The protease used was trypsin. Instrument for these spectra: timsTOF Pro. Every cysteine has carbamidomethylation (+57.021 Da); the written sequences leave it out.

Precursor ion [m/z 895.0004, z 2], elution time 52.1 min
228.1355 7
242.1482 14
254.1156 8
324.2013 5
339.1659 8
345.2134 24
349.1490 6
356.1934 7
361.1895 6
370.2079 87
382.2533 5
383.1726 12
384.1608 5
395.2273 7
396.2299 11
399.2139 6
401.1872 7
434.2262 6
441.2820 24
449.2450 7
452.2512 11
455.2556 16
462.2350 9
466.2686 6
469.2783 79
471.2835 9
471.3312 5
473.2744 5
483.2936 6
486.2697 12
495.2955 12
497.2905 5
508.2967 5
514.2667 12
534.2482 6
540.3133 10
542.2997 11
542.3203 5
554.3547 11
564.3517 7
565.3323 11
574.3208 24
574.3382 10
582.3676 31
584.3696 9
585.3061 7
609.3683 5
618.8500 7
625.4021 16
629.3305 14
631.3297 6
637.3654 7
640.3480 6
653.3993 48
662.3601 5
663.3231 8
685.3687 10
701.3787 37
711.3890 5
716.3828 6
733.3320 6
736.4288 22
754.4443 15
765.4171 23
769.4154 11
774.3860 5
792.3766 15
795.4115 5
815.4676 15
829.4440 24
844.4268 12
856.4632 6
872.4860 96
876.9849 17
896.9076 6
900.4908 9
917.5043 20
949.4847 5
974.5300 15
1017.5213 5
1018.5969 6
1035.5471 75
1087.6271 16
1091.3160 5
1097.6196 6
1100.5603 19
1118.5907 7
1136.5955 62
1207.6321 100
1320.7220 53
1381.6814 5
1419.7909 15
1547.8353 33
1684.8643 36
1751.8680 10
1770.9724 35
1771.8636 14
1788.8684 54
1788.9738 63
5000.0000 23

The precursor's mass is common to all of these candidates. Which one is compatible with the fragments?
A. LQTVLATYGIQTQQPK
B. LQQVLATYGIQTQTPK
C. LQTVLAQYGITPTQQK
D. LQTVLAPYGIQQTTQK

Answer: B (LQQVLATYGIQTQTPK).

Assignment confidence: 99%
What each peak is: [(345.2134, "y(3)"), (473.2744, "y(4)"), (574.3208, "y(5)"), (815.4676, "y(7)"), (872.4860, "y(8)"), (1035.5471, "y(9)"), (1136.5955, "y(10)"), (1207.6321, "y(11)"), (1320.7220, "y(12)"), (1419.7909, "y(13)"), (1547.8353, "y(14)"), (242.1482, "b(2)"), (370.2079, "b(3)"), (469.2783, "b(4)"), (582.3676, "b(5)"), (653.3993, "b(6)"), (754.4443, "b(7)"), (917.5043, "b(8)"), (974.5300, "b(9)"), (1087.6271, "b(10)"), (455.2556, "y(4)-18"), (1017.5213, "y(9)-18"), (1118.5907, "y(10)-18"), (701.3787, "y(13)-18^2"), (765.4171, "y(14)-18^2"), (829.4440, "y(15)-18^2"), (452.2512, "b(4)-17"), (564.3517, "b(5)-18"), (565.3323, "b(5)-17"), (736.4288, "b(7)-18"), (900.4908, "b(8)-17"), (441.2820, "a(4)"), (625.4021, "a(6)"), (228.1355, "int. QV"), (356.1934, "int. QQV"), (462.2350, "int. YGIQ")]